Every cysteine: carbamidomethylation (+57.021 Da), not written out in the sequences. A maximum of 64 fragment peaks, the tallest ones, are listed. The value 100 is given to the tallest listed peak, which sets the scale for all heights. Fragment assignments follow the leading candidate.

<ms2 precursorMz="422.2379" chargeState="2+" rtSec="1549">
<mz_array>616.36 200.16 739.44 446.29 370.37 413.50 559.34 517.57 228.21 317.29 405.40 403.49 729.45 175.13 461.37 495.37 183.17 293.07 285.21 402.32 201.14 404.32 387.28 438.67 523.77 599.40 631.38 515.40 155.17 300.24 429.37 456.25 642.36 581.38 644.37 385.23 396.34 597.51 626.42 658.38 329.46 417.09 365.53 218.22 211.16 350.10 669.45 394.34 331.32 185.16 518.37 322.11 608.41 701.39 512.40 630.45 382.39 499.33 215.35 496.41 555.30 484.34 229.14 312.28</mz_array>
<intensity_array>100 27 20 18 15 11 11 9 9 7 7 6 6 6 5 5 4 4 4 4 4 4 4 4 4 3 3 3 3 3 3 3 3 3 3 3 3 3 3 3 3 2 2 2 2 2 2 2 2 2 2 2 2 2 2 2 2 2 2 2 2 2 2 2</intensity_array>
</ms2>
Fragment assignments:
- 175.13: y1
- 317.29: y3
- 446.29: y4
- 559.34: y5
- 616.36: y6
- 729.45: y7
- 228.21: b2
- 285.21: b3
- 669.45: b7
- 211.16: b2-NH3
- 581.38: b6-NH3
- 200.16: a2
- 370.37: a4
- 413.50: p-H2O²⁺
Proposed peptide: NLGIEAAR
Reliability: 0.99
Competing matches: none close
Mods: none | Molecular formula: C35H62N12O12 | Calculated monoisotopic mass: 842.4610 Da | Mass error: +0.3 ppm | Intensity explained: 56% | Backbone bonds with an ion: 6 of 7 | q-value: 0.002

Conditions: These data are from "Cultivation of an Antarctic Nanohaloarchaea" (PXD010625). The sample: run type: fraction series; organism: Candidatus Nanohaloarchaeum antarcticus with Halorubrum lacusprofundi (enrichment co-culture); material: cells (whole cell protein extract); extract: SDS-PAGE gel slice, in-gel trypsin digest; fraction: gel slice 52-95 kDa. Proteolytic enzyme: trypsin. The spectra were recorded on Orbitrap Fusion Lumos. Low-resolution MS/MS; allow 0.5 m/z on fragment masses.